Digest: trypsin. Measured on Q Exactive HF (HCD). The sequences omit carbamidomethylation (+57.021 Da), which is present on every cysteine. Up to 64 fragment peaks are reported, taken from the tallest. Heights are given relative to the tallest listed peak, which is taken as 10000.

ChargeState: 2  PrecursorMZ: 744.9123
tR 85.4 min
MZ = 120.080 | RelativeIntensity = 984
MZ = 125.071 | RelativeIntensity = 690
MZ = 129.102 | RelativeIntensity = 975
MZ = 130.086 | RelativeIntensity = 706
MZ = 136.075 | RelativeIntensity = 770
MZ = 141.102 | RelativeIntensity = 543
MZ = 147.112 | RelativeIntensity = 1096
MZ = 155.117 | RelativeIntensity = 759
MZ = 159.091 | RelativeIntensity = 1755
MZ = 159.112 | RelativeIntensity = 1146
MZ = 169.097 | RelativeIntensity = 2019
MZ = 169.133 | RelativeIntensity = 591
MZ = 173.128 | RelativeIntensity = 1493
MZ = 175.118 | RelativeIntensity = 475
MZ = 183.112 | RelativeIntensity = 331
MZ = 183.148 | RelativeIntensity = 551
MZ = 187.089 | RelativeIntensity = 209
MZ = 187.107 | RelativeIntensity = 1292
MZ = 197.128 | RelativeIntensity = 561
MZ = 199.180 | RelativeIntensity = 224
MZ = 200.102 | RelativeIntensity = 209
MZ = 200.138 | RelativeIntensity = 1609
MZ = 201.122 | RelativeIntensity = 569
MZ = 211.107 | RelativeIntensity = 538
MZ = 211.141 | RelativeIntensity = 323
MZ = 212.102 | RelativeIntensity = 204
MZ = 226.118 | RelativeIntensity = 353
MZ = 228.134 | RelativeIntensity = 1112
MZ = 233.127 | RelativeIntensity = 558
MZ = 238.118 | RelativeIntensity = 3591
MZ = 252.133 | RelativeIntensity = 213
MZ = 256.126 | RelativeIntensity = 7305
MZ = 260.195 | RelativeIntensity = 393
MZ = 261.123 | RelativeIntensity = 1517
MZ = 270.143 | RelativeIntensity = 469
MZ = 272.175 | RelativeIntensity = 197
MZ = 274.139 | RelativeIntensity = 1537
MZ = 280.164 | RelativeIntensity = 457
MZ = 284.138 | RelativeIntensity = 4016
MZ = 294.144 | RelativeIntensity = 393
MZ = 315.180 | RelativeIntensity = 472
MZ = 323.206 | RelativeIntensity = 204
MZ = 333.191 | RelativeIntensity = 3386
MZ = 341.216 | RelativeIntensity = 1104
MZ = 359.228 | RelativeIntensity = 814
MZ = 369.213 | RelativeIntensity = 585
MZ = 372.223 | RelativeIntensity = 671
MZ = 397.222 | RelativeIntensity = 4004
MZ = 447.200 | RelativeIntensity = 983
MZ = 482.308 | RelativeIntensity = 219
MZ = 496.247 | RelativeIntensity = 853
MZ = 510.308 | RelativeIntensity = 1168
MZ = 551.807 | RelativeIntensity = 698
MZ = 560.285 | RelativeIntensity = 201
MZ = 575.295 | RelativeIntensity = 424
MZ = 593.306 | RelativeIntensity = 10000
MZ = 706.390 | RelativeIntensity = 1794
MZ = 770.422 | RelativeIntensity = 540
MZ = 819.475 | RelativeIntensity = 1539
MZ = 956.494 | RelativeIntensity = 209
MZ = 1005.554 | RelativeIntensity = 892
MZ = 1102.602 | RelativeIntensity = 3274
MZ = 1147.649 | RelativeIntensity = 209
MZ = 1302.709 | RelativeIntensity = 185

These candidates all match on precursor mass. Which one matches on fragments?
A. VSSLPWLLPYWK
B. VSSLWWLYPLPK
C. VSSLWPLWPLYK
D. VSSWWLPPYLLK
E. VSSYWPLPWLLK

VSSLPWLLPYWK, candidate A. b and y ions with a match: 11 for A, 6 for B, 8 for C, 5 for D and 5 for E.

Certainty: very strong, 99%
Ions assigned: y4 (593.31), b3-H2O (256.13), internal PW (284.14), internal LPW (397.22), y2 (333.19), y8 (1102.60), b2-H2O (169.10), y5 (706.39), W immonium (159.09), y6 (819.48), b3 (274.14), internal PY (261.12), internal SL-CO (173.13), b2 (187.11), internal LPWL (510.31), a2 (159.11), y1 (147.11), internal PYW (447.20), y1-H2O (129.10), y7 (1005.55), Y immonium (136.08), y1-NH3 (130.09), y8++ (551.81), b4-H2O (369.21), internal SL (201.12), internal PY-CO (233.13), internal LP-CO (183.15), internal PWLLPY (770.42), y2-H2O (315.18), y4-H2O (575.30), internal SL-H2O (183.11), internal LP (211.14), internal LPYW (560.29), y10 (1302.71)